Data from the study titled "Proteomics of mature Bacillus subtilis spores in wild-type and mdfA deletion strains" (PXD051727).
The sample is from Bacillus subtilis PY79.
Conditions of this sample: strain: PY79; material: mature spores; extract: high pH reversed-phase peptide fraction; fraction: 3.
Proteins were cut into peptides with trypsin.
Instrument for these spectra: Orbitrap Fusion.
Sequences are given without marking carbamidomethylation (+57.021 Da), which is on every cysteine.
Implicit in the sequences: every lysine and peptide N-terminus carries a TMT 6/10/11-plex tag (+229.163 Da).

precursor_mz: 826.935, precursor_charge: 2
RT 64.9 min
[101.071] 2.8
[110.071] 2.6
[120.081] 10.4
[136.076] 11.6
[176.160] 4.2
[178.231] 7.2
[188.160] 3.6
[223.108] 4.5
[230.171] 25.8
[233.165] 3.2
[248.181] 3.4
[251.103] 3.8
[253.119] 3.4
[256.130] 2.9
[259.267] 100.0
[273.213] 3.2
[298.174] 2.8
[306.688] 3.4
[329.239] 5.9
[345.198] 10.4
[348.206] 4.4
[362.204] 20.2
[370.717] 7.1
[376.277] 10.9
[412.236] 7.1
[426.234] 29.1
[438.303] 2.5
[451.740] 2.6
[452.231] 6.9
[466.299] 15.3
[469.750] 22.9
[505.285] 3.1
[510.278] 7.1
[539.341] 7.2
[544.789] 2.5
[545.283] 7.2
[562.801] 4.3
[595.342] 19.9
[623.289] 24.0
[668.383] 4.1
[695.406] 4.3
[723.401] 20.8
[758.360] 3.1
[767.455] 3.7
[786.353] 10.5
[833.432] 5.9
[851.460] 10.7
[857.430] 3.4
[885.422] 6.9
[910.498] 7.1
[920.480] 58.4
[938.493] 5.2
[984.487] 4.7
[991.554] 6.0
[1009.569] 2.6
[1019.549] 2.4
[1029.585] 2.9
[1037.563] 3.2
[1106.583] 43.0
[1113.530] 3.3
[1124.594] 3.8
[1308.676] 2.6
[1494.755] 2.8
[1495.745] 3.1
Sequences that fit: {"VHEQQSVSYLFS": "90%"}
Mods: only the fixed ones | Formula: C72[13C]4H114N17[15N]O23 | Share of listed intensity explained: 47% | Backbone bonds with an ion: 9 of 11 | Taxon: Bacillus subtilis | Measured neutral mass: 1651.855 Da | Order not fixed by the main ion series: Y9-L10, F11-S12
Fragment annotation: 253.119: y2, 329.239: b1, 466.299: b2, 595.342: b3, 723.401: b4, 851.460: b5, 938.493: b6, 469.750: b6^2+, 1037.563: b7, 1124.594: b8, 562.801: b8^2+, 920.480: b6-H2O, 1019.549: b7-H2O, 510.278: b7-H2O^2+, 1106.583: b8-H2O, 438.303: a2, 695.406: a4, 910.498: a6, 1009.569: a7, 223.108: internal SY-CO, 251.103: internal SY, 101.071: Imm-Q, 110.071: Imm-H, 120.081: Imm-F, 136.076: Imm-Y, 230.171: cleaved tag
Probable co-eluting peptide: DYDYVVEYK, charge 2, m/z 826.43; its peaks: 376.277: y1, 539.341: y2, 623.289: b3, 668.383: y3, 767.455: y4, 786.353: b4, 885.422: b5, 984.487: b6, 1029.585: y6, 1113.530: b7